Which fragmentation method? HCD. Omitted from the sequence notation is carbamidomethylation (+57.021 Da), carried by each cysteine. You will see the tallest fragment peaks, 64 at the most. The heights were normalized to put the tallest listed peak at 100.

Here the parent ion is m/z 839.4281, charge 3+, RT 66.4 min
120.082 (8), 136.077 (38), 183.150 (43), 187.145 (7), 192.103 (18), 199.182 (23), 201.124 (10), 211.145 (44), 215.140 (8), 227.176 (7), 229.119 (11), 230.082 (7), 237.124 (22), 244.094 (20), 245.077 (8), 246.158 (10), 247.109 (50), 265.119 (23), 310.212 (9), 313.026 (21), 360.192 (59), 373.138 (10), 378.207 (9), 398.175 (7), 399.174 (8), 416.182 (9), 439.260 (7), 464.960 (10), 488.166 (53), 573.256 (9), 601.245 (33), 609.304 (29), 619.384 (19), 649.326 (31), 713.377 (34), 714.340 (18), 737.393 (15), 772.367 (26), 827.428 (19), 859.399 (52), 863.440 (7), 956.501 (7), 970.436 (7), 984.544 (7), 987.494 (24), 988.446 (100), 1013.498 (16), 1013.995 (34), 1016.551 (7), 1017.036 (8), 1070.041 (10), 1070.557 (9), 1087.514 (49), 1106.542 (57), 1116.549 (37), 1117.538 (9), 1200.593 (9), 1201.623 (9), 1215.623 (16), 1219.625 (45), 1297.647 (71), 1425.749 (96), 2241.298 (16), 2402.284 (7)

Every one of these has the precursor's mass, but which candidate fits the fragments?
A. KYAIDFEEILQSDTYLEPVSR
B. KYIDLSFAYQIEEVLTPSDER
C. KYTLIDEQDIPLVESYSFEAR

C, which is KYTLIDEQDIPLVESYSFEAR.

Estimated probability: 99%
Peak assignments:
F immonium: 120.082
Y immonium: 136.077
y_2: 246.158
PLV internal: 310.212
YTL-H2O internal: 360.192
DEQ internal: 373.138
YTL internal: 378.207
YSF internal: 398.175
DIPL internal: 439.260
DEQD internal: 488.166
y_5: 609.304
b_5: 619.384
y_11^2+: 649.326
y_6: 772.367
y_7: 859.399
y_8-H2O: 970.436
y_8: 988.446
y_9: 1087.514
b_9: 1106.542
y_10: 1200.593
b_10-H2O: 1201.623
b_10: 1219.625
y_11: 1297.647